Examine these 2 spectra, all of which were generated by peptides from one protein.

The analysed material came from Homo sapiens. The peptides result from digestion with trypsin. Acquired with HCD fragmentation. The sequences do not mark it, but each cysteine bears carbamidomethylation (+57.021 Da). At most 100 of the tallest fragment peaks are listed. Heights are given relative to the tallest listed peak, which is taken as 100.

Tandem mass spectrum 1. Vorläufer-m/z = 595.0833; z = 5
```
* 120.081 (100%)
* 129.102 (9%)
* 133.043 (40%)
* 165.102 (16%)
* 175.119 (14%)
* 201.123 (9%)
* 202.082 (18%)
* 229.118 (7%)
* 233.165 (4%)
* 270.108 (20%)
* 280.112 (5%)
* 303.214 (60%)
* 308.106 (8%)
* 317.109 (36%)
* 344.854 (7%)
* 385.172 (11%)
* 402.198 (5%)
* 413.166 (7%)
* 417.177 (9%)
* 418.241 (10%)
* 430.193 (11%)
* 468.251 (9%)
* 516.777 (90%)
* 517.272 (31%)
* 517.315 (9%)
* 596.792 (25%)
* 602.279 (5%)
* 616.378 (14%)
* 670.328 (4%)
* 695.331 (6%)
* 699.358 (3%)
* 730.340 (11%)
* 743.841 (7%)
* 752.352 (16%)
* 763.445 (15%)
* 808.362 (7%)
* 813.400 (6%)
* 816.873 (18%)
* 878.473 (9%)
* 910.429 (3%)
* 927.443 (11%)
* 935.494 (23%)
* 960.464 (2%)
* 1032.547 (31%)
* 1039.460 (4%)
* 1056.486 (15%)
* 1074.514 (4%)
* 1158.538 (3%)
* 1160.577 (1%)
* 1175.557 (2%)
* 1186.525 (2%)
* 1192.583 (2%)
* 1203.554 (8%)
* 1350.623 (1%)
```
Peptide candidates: {"SNDLFPVHHLDNNEFCPGDFVVDKR": "99%"}
Peak labels: 120.08 (immonium F) | 516.78 (y9++) | 303.21 (y2) | 133.04 (immonium C(cam)) | 317.11 (b3) | 1032.55 (y9) | 596.79 (y10++) | 935.49 (y8) | 270.11 (internal PGD) | 816.87 (b14++) | 202.08 (b2) | 752.35 (b13++) | 763.45 (y6) | 616.38 (y5) | 175.12 (y1) | 430.19 (b4) | 418.24 (y3) | 878.47 (y7) | 201.12 (internal DL-CO) | 417.18 (internal PGDF) | 468.25 (y8++) | 308.11 (internal FC) | 344.85 (y9+++) | 413.17 (b4-NH3) | 808.36 (b14-NH3++) | 229.12 (internal DL) | 743.84 (b13-NH3++) | 695.33 (b12++) | 280.11 (internal FC-CO) | 402.20 (a4) | 670.33 (y11++) | 699.36 (internal PVHHLD) | 1175.56 (y10-NH3) | 1192.58 (y10) | 1160.58 (b10)

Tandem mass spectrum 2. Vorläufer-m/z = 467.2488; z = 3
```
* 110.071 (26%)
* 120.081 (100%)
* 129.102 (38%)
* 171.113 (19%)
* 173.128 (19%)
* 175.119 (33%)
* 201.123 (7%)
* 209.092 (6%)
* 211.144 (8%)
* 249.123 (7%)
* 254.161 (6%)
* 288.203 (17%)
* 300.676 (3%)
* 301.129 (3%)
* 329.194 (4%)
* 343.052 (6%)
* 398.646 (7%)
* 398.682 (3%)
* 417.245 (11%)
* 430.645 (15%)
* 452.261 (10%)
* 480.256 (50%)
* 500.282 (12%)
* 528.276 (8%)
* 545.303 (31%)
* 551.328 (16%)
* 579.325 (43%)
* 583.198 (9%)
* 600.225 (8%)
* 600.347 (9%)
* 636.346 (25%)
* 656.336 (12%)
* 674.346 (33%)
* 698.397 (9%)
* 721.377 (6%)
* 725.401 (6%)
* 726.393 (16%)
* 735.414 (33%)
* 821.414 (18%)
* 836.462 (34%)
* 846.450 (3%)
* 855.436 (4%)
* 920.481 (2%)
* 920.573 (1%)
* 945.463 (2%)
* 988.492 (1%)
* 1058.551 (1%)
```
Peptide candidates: {"RPPEVFEQEIR": "99%"}
Peak labels: 120.08 (immonium F) | 480.26 (b4) | 579.33 (b5) | 175.12 (y1) | 674.35 (y5) | 545.30 (y4) | 821.41 (y6) | 288.20 (y2) | 551.33 (a5) | 726.39 (b6) | 656.34 (y5-H2O) | 417.25 (y3) | 452.26 (a4) | 698.40 (a6) | 528.28 (y4-NH3) | 254.16 (b2) | 855.44 (b7) | 920.48 (y7)

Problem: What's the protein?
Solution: (E3-independent) E2 ubiquitin-conjugating enzyme (UBE2O, Q9C0C9).

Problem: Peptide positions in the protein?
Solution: SNDLFPVHHLDNNEFCPGDFVVDKR (570-594), RPPEVFEQEIR (1118-1128).

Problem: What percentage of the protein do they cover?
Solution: 36 of 1292 amino acid residues (3%).